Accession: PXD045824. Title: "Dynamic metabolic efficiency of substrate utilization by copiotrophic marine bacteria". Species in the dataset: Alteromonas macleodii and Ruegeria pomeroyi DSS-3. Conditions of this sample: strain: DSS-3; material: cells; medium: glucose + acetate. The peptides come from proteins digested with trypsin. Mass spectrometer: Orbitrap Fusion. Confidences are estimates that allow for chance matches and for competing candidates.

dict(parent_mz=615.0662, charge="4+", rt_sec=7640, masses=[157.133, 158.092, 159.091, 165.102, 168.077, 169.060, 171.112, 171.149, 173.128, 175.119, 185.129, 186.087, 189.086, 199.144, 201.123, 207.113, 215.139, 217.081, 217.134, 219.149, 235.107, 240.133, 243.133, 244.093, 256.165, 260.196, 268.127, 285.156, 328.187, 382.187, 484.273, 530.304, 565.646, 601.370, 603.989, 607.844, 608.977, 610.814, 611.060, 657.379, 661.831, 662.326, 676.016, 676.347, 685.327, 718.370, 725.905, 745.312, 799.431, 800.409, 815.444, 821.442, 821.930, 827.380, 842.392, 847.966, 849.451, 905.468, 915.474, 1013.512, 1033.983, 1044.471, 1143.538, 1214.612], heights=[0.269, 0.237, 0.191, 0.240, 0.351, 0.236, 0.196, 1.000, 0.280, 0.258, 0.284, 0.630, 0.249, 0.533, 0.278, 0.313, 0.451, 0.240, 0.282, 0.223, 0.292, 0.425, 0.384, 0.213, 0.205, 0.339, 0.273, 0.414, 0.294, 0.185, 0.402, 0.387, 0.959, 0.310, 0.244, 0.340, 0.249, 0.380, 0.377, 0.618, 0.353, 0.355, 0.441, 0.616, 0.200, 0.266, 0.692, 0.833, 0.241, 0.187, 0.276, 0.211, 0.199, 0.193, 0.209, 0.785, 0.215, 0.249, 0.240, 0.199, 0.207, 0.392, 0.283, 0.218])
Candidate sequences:
1. QGVFSEDPFHVLDRDGVGELLK (90%)
Molecular formula: C110H169N29O35; Calculated mass: 2456.2336 Da; Matched intensity: 56%; Cleavages seen: 10 of 21; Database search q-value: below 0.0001; Neutral mass: 2456.236 Da
Assigned peaks:
565.646 y15³⁺
745.312 b7-H2O
847.966 y15²⁺
725.905 y13²⁺
186.087 b2
657.379 y12²⁺
676.347 y18³⁺+i
215.139 internal EL-CO
676.016 y18³⁺
285.156 b3
484.273 y13³⁺
243.133 internal EL
610.814 parent-NH3⁴⁺
611.060 parent-NH3⁴⁺+i
168.077 b2-H2O
607.844 y11²⁺
260.196 y2
207.113 internal FS-CO
328.187 internal VLD
235.107 internal FS
268.127 b3-NH3
905.468 y16²⁺
189.086 internal SE-CO
603.989 y16³⁺
799.431 y14²⁺
217.081 internal SE
158.092 a2
169.060 b2-NH3
1033.983 b19-H2O²⁺
1013.512 y18²⁺
382.187 internal PFH